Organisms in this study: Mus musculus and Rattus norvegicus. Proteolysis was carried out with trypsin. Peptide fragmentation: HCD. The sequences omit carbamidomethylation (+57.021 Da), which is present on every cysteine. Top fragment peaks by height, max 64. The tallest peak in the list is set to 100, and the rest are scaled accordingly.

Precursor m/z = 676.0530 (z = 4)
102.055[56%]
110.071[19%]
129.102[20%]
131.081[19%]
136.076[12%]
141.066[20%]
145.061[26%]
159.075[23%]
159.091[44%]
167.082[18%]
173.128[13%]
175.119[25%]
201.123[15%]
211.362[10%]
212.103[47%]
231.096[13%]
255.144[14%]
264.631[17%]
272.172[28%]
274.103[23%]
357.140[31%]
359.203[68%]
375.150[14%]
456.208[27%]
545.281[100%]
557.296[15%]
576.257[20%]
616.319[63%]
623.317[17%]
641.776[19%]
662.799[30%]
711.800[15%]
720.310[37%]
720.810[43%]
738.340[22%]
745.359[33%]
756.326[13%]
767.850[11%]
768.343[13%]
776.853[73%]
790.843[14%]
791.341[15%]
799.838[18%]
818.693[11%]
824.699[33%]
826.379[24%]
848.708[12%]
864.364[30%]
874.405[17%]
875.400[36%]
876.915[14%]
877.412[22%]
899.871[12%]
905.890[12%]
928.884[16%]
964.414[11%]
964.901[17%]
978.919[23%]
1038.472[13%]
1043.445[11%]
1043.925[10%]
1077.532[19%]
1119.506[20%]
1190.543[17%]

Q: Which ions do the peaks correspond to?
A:
m/z 102.055: imm(E)
m/z 110.071: imm(H)
m/z 131.081: a2
m/z 141.066: b2-H2O
m/z 145.061: int GS
m/z 159.075: b2
m/z 159.091: imm(W)
m/z 175.119: y1
m/z 212.103: b3-H2O
m/z 255.144: y2-NH3
m/z 264.631: y4-NH3(2+)
m/z 272.172: y2
m/z 359.203: y3
m/z 375.150: int SSAE
m/z 545.281: y4
m/z 616.319: y5
m/z 745.359: y6
m/z 756.326: b15(2+)
m/z 824.699: y23(3+)
m/z 874.405: y7
m/z 905.890: b19-NH3(2+)
m/z 978.919: b20(2+)
m/z 1119.506: y10
m/z 1190.543: y11

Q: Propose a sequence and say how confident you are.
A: ASAPGSSQNKDEAHMASSAEEAWSPR
Match confidence: confident, 99%
Runners-up: none in contention